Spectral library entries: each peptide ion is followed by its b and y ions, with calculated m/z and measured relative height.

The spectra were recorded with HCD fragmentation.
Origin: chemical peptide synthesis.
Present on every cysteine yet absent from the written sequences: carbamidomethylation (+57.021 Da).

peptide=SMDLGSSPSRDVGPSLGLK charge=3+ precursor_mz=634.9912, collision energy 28
147.113=2 [y_1];
219.080=14 [b_2];
260.197=1 [y_2];
307.697=1 [y_6 2+];
317.218=3 [y_3];
334.107=35 [b_3];
430.302=1 [y_4];
447.191=3 [b_4];
504.212=1 [b_5];
613.349=9 [y_12 2+];
614.387=1 [y_6];
656.865=10 [y_13 2+];
671.409=3 [y_7];
700.381=17 [y_14 2+];
728.891=94 [y_15 2+];
770.477=2 [y_8];
785.433=37 [y_16 2+];
842.947=100 [y_17 2+];
908.467=2 [y_18 2+];
1225.690=1 [y_12]

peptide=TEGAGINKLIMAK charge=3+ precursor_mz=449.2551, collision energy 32
147.113=83 [y_1];
218.150=79 [y_2];
231.098=60 [b_2];
288.119=9 [b_3];
349.190=65 [y_3];
409.252=18 [y_7 2+];
462.274=43 [y_4];
465.794=8 [y_8 2+];
494.305=41 [y_9 2+];
529.823=27 [y_10 2+];
558.334=100 [y_11 2+];
575.359=41 [y_5];
622.855=24 [y_12 2+];
703.453=19 [y_6];
817.496=64 [y_7];
884.484=4 [b_9];
930.581=5 [y_8];
987.602=19 [y_9]

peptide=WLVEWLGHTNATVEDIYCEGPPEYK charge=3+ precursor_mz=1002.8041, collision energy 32
147.113=9 [y_1];
300.171=74 [b_2];
310.176=22 [y_2];
399.239=13 [b_3];
528.282=10 [b_4];
536.271=21 [y_4];
633.324=100 [y_5];
654.330=7 [b_11 2+];
690.346=86 [y_6];
819.388=34 [y_7];
876.423=9 [b_15 2+];
979.419=48 [y_8];
1094.512=4 [b_18 2+];
1122.573=7 [b_9];
1142.482=66 [y_9];
1236.616=7 [b_10];
1255.566=15 [y_10];
1304.587=6 [y_22 2+];
1307.653=14 [b_11];
1370.593=21 [y_11];
1408.701=10 [b_12];
1499.636=15 [y_12];
1507.769=5 [b_13];
1699.752=4 [y_14];
1751.839=10 [b_15]

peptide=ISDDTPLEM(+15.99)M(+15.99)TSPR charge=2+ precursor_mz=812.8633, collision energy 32
175.119=6 [y_1];
201.123=23 [b_2];
272.172=28 [y_2];
316.150=8 [b_3];
359.204=19 [y_3];
431.177=18 [b_4];
442.186=1 [y_7 2+];
460.251=11 [y_4];
498.728=3 [y_8 2+];
532.225=18 [b_5];
547.254=100 [y_9 2+];
597.778=11 [y_10 2+];
607.287=11 [y_5];
629.278=3 [b_6];
742.362=1 [b_7];
754.322=20 [y_6];
871.404=1 [b_8];
883.365=24 [y_7];
996.449=12 [y_8];
1018.440=1 [b_9];
1093.502=79 [y_9];
1165.475=1 [b_10];
1194.549=7 [y_10];
1309.576=4 [y_11];
1424.603=4 [y_12];
1511.635=3 [y_13]

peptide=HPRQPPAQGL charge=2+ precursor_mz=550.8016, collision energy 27
132.102=18 [y_1];
189.123=10 [y_2];
235.119=22 [b_2];
308.669=5 [b_5 2+];
317.182=10 [y_3];
388.219=8 [y_4];
391.220=7 [b_3];
392.714=11 [b_7 2+];
456.744=82 [b_8 2+];
482.272=56 [y_9 2+];
485.254=39 [b_9 2+];
519.279=22 [b_4];
582.325=28 [y_6];
616.331=7 [b_5];
784.421=29 [b_7];
866.484=28 [y_8];
912.480=10 [b_8];
963.537=100 [y_9]

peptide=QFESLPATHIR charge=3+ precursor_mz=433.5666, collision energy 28
175.119=13 [y_1];
213.135=3 [y_3 2+];
263.658=4 [y_4 2+];
276.134=2 [b_2];
288.203=7 [y_2];
299.177=4 [y_5 2+];
347.703=100 [y_6 2+];
404.245=7 [y_7 2+];
405.177=1 [b_3];
425.262=13 [y_3];
447.761=3 [y_8 2+];
492.209=1 [b_4];
512.283=5 [y_9 2+];
526.310=25 [y_4];
585.817=1 [y_10 2+];
597.347=22 [y_5];
694.399=50 [y_6];
807.484=1 [y_7];
894.516=2 [y_8]

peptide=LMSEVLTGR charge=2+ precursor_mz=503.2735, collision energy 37
175.119=8 [y_1];
232.140=5 [y_2];
245.132=10 [b_2];
332.164=2 [b_3];
333.188=12 [y_3];
446.272=23 [y_4];
545.341=30 [y_5];
674.383=14 [y_6];
761.415=100 [y_7];
892.456=18 [y_8]

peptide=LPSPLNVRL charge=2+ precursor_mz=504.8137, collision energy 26
132.102=1 [y_1];
211.144=14 [b_2];
288.203=1 [y_2];
298.176=14 [b_3];
356.229=25 [y_6 2+];
387.271=1 [y_3];
395.229=1 [b_4];
399.745=18 [y_7 2+];
439.266=3 [b_8 2+];
448.272=100 [y_8 2+];
501.314=6 [y_4];
508.313=1 [b_5];
614.398=5 [y_5];
622.356=1 [b_6];
711.451=47 [y_6];
798.483=47 [y_7];
895.536=13 [y_8]

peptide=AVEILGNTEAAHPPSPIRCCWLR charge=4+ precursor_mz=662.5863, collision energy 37
171.113=26 [b_2];
175.119=13 [y_1];
300.155=22 [b_3];
413.239=5 [b_4];
481.245=1 [y_11 3+];
526.931=1 [y_12 3+];
574.289=2 [y_14 3+];
580.794=2 [y_8 2+];
624.310=2 [y_9 2+];
650.986=2 [y_16 3+];
672.837=9 [y_10 2+];
689.000=1 [y_17 3+];
697.388=4 [b_7];
708.007=6 [y_18 3+];
721.363=100 [y_11 2+];
745.702=2 [y_19 3+];
789.893=20 [y_12 2+];
825.411=16 [y_13 2+];
826.411=3 [y_21 3+];
860.930=20 [y_14 2+];
925.451=15 [y_15 2+];
975.975=10 [y_16 2+];
1032.996=4 [y_17 2+];
1061.507=15 [y_18 2+];
1118.049=3 [y_19 2+];
1400.717=1 [b_14];
1441.719=2 [y_11]

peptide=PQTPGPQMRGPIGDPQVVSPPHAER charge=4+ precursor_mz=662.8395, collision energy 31
175.119=12 [y_1];
226.119=88 [b_2];
256.632=5 [y_4 2+];
304.162=2 [y_2];
305.159=9 [y_5 2+];
327.166=48 [b_3];
353.685=59 [y_6 2+];
375.199=5 [y_3];
397.201=23 [y_7 2+];
446.735=7 [y_8 2+];
481.241=3 [b_5];
496.270=5 [y_9 2+];
497.250=4 [b_9 2+];
512.258=8 [y_4];
525.761=2 [b_10 2+];
574.287=2 [b_11 2+];
608.825=13 [y_11 2+];
609.310=40 [y_5];
648.335=6 [y_18 3+];
659.340=9 [b_13 2+];
666.339=17 [y_12 2+];
694.849=5 [y_13 2+];
706.352=88 [b_7];
706.363=88 [y_6];
716.854=100 [b_14 2+];
723.372=2 [y_20 3+];
742.380=4 [y_21 3+];
765.380=9 [b_15 2+];
774.731=11 [y_22 3+];
793.395=83 [y_7];
808.413=10 [y_23 3+];
828.429=3 [y_16 2+];
829.409=45 [b_16 2+];
878.944=13 [b_17 2+];
892.464=51 [y_8];
991.532=16 [y_9];
1216.643=4 [y_11];
1331.670=4 [y_12];
1432.700=6 [b_14]

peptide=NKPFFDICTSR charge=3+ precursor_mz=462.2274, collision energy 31
175.119=18 [y_1];
243.145=6 [b_2];
262.118=11 [y_4 2+];
262.151=13 [y_2];
318.660=2 [y_5 2+];
363.199=41 [y_3];
375.184=3 [b_6 2+];
487.266=10 [b_4];
523.229=100 [y_4];
634.335=4 [b_5];
636.313=25 [y_5];
749.362=32 [b_6];
751.340=16 [y_6];
862.446=3 [b_7];
898.409=5 [y_7];
1045.477=3 [y_8]

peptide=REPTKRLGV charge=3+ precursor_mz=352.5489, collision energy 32
118.086=8 [y_1];
175.108=5 [y_2];
242.629=1 [b_4 2+];
286.151=100 [b_2];
286.698=2 [y_5 2+];
288.192=1 [y_3];
383.204=6 [b_3];
384.727=17 [b_6 2+];
385.748=6 [y_7 2+];
441.269=3 [b_7 2+];
444.293=31 [y_4];
469.780=16 [b_8 2+];
484.251=6 [b_4];
572.388=47 [y_5];
612.346=4 [b_5];
673.436=24 [y_6];
770.488=3 [y_7];
881.532=1 [b_7];
899.531=1 [y_8]

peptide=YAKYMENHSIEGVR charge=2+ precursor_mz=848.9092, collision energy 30
175.119=15 [y_1];
331.209=28 [y_3];
363.203=8 [b_3];
460.251=10 [y_4];
526.266=53 [b_4];
660.367=30 [y_6];
667.812=29 [y_11 2+];
731.859=100 [y_12 2+];
767.378=35 [y_13 2+];
786.349=16 [b_6];
797.426=35 [y_7];
911.469=36 [y_8];
1040.512=58 [y_9];
1171.552=75 [y_10];
1334.616=72 [y_11]